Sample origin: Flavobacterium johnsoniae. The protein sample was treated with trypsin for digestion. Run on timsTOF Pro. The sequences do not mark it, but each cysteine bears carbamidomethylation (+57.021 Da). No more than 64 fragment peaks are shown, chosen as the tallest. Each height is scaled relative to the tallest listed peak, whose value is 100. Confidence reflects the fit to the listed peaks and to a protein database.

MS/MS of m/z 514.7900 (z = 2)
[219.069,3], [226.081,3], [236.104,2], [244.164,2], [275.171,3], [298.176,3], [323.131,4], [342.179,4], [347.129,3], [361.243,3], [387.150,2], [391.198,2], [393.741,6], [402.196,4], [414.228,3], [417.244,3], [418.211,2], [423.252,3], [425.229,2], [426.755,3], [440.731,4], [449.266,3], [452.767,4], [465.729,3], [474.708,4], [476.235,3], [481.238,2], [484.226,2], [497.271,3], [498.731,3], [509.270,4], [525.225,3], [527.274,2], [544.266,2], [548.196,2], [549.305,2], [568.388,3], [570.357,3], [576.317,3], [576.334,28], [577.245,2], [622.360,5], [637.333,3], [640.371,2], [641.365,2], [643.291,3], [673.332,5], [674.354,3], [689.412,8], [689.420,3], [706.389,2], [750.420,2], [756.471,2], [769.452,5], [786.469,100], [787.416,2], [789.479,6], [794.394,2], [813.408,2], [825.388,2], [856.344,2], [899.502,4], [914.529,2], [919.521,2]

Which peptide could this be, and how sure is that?
1. NQPLSQTIK, 0.99

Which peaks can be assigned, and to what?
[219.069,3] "?", [226.081,3] "b2-NH3", [236.104,2] "?", [244.164,2] "?", [275.171,3] "?", [298.176,3] "PLS internal", [323.131,4] "b3-NH3", [342.179,4] "?", [347.129,3] "?", [361.243,3] "y3", [387.150,2] "?", [391.198,2] "?", [393.741,6] "y7^2", [402.196,4] "?", [414.228,3] "?", [417.244,3] "?", [418.211,2] "?", [423.252,3] "?", [425.229,2] "?", [426.755,3] "?", [440.731,4] "?", [449.266,3] "?", [452.767,4] "?", [465.729,3] "?", [474.708,4] "?", [476.235,3] "?", [481.238,2] "?", [484.226,2] "?", [497.271,3] "?", [498.731,3] "?", [509.270,4] "?", [525.225,3] "?", [527.274,2] "?", [544.266,2] "?", [548.196,2] "?", [549.305,2] "?", [568.388,3] "?", [570.357,3] "?", [576.317,3] "?", [576.334,28] "y5", [577.245,2] "?", [622.360,5] "?", [637.333,3] "?", [640.371,2] "?", [641.365,2] "?", [643.291,3] "?", [673.332,5] "?", [674.354,3] "?", [689.412,8] "?", [689.420,3] "y6", [706.389,2] "?", [750.420,2] "?", [756.471,2] "?", [769.452,5] "y7-NH3", [786.469,100] "y7", [787.416,2] "?", [789.479,6] "?", [794.394,2] "?", [813.408,2] "?", [825.388,2] "?", [856.344,2] "?", [899.502,4] "?", [914.529,2] "y8", [919.521,2] "?"

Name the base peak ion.
Ion: y7. m/z: 786.469. Corresponds to the last 7 residues (PLSQTIK), charge 1+.